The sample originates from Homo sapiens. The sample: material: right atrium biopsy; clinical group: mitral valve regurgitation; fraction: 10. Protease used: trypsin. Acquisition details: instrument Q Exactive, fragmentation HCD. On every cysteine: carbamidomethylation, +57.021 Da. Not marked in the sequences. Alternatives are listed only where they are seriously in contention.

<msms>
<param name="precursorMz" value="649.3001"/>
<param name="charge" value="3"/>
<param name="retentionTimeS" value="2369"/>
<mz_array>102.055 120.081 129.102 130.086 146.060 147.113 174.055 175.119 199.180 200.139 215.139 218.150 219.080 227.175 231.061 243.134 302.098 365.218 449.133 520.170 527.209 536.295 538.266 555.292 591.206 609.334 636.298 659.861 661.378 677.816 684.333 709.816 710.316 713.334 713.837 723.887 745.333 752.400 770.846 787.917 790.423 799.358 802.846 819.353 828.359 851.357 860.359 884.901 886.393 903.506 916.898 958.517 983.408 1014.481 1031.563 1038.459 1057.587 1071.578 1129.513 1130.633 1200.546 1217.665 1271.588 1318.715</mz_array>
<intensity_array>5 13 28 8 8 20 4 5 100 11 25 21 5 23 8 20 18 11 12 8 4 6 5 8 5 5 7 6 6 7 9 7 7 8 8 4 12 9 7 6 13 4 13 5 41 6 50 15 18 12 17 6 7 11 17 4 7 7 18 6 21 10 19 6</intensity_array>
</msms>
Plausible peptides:
* LLDDAM(ox)AADKSDEW(kyn)FAK | high, 90%
Mods: oxidation on M6 and oxidation to kynurenine on W14; Theoretical neutral mass: 1944.8775 Da; Matched intensity: 73%; Protein: Glyoxalase domain-containing protein 4 (GLOD4, Q9HC38); Residues: 289-305; Taxon: Homo sapiens; Stretches of unproven order: none
What each peak is: imm E (102.055), imm F (120.081), y1-H2O (129.102), y1-NH3 (130.086), y1 (147.113), a2 (199.180), y2-H2O (200.139), y2 (218.150), int(AM(ox)) (219.080), b2 (227.175), int(DD) (231.061), int(DDA) (302.098), y3 (365.218), int(DDAM(ox)) (449.133), y4-NH3 (538.266), y4 (555.292), y11²⁺ (636.298), y12-CH4SO²⁺ (677.816), y5 (684.333), y12²⁺ (709.816), y12²⁺ 13C (710.316), y13-CH4SO²⁺ (713.334), y13-CH4SO²⁺ 13C (713.837), y13²⁺ (745.333), y14-CH4SO²⁺ (770.846), y6 (799.358), y14²⁺ (802.846), y15-CH4SO²⁺ (828.359), y15-H2O²⁺ (851.357), y15²⁺ (860.359), y16-CH4SO²⁺ (884.901), y7 (886.393), y16²⁺ (916.898), y8 (1014.481), y9 (1129.513), y10 (1200.546), y11 (1271.588)